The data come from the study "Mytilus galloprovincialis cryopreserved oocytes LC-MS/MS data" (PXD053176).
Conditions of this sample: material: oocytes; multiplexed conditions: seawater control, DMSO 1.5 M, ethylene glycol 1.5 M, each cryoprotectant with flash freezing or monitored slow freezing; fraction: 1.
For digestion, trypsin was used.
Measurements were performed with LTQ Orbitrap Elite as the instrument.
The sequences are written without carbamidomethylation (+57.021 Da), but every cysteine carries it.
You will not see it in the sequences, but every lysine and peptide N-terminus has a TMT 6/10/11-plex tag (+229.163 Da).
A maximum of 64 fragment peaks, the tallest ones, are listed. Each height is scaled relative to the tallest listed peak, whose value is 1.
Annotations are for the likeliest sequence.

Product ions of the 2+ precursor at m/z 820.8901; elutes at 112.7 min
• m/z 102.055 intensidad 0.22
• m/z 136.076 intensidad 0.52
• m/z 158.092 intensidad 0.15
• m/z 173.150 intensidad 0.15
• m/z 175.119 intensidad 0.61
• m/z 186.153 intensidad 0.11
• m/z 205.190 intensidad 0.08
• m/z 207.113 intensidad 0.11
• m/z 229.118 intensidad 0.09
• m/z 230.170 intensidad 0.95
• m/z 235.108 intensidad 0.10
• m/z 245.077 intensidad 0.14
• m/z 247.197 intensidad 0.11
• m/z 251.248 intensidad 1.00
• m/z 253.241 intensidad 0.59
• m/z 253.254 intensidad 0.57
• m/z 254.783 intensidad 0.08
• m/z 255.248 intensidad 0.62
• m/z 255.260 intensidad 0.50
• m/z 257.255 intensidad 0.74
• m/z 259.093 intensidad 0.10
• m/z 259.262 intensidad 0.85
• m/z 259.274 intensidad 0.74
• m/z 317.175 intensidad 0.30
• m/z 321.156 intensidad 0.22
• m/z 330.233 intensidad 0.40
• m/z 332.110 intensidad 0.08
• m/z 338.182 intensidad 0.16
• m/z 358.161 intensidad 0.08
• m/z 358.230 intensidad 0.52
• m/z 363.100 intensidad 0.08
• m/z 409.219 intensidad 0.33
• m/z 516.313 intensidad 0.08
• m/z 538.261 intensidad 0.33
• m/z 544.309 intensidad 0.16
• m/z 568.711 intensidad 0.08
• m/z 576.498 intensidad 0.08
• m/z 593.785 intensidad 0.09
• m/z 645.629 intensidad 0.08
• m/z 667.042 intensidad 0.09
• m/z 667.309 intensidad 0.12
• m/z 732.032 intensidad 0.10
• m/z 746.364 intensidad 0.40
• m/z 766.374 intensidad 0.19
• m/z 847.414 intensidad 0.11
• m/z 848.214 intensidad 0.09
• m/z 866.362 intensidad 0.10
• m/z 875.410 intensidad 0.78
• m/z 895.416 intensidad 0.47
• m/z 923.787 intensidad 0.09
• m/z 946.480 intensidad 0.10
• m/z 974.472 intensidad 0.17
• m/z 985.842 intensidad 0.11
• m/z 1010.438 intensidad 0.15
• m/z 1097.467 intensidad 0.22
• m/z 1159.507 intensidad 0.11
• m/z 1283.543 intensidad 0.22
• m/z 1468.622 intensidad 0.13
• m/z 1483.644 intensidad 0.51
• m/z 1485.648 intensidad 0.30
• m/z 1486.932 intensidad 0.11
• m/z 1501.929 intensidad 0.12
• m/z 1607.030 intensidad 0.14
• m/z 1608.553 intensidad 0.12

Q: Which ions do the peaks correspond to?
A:
ion	m/z
y1 +R	175.12
y2 +Y	338.18
y3 +A	409.22
y4 +E	538.26
y5 +E	667.31
y6 +V	766.37
y7 +E	895.42
y8 +D	1010.44
y9 +S	1097.47
y10 +W	1283.54
b1 +Q	358.23
b2 +W	544.31
b4 +SD	746.36
b5 +E	875.41
b6 +V	974.47
y1-NH3	158.09
y2-NH3	321.16
a1	330.23
a2	516.31
a5	847.41
a6	946.48
internal SDE	332.11
internal EVE	358.16
Imm-E	102.06
Imm-Y	136.08
whole tag	230.17

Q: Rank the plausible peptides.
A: QWSDEVEEAYR (99%)

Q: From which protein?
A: Meiosis expressed gene 1 protein homolog (MGAL_10B068831, A0A8B6G0M6), residues 29 to 39.

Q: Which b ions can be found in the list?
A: b1, b2, b4, b5 and b6.

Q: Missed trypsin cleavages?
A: No site was missed.